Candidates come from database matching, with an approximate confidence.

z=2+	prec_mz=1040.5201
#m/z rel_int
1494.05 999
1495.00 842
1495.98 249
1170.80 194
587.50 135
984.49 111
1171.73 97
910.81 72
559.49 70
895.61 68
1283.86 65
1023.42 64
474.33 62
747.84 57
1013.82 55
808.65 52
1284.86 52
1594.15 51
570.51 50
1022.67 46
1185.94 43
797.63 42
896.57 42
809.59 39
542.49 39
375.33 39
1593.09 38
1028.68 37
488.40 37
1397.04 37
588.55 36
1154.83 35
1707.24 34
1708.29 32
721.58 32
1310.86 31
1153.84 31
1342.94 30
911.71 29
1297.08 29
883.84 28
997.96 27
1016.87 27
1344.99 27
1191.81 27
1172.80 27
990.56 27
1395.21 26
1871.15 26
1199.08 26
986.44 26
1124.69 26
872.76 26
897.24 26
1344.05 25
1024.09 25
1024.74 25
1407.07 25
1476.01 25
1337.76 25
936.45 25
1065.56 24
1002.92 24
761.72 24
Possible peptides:
1. LPYNVPLIQFSSWMGGDR [98%]
PTMs: none
Chemical formula: C96H142N24O26S
Explained intensity: 70%
Backbone bonds with an ion: 9 of 17
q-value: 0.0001
Measured neutral mass: 2079.026 Da
Residues the ladder does not order: L1-Y3, Q9-F10, W13-R18
Peak labels:
b4 488.40
a5 559.49
b5-NH3 570.51
b5 587.50
b5 isotope 588.55
y6 721.58
y13++ 747.84
b7 797.63
y7 808.65
y8 895.61
y8 isotope 896.57
b8 910.81
b8 isotope 911.71
y9-H2O 1024.74
y10-NH3 1153.84
y10 1170.80
y10 isotope 1171.73
b10 1185.94
y11 1283.86
y11 isotope 1284.86
b12-NH3 1342.94
b12-NH3 isotope 1344.05
y12 1397.04
y13-H2O 1476.01
y13 1494.05
y13 isotope 1495.00
y14 1593.09
y15 1707.24
y15 isotope 1708.29

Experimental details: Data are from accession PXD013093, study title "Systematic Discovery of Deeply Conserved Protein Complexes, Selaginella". The sample is from Selaginella moellendorffii. Proteolytic enzyme: trypsin. Source instrument: Orbitrap Fusion Lumos. Low-resolution MS/MS; allow 0.5 m/z on fragment masses.